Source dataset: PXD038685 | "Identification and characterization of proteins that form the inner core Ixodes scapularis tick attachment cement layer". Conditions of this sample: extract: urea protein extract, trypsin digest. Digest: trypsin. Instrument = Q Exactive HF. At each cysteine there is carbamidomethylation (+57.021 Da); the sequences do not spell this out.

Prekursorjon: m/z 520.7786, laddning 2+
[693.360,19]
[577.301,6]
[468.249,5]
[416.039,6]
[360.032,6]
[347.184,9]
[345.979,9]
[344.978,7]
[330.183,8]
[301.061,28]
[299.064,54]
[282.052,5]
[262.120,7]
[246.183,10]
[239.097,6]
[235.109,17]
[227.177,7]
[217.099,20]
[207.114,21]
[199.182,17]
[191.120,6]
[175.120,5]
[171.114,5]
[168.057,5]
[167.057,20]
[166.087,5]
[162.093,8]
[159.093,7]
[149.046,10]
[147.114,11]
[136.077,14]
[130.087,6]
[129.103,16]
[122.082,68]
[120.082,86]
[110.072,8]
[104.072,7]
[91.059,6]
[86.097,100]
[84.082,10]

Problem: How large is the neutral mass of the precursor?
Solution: Using (m/z − 1.00728) × 2, the mass is 1039.543 Da.

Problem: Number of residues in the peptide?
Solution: The peptide is 9 residues long.

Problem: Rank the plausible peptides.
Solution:
1. FSLPQYGTK (99%)

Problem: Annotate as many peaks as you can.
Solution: 86.10 [L/I immonium], 120.08 [F immonium], 207.11 [a2], 217.10 [b2-H2O], 693.36 [y6], 235.11 [b2], 129.10 [y1-H2O], 136.08 [Y immonium], 147.11 [y1], 84.08 [K-NH3 immonium], 347.18 [y6²⁺], 330.18 [b3-H2O], 130.09 [y1-NH3], 468.25 [y4]

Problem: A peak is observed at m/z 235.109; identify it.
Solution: Identity of m/z 235.109: b2 - the first 2 residues (FS), charge 1+.

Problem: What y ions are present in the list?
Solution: y1, y4 and y6.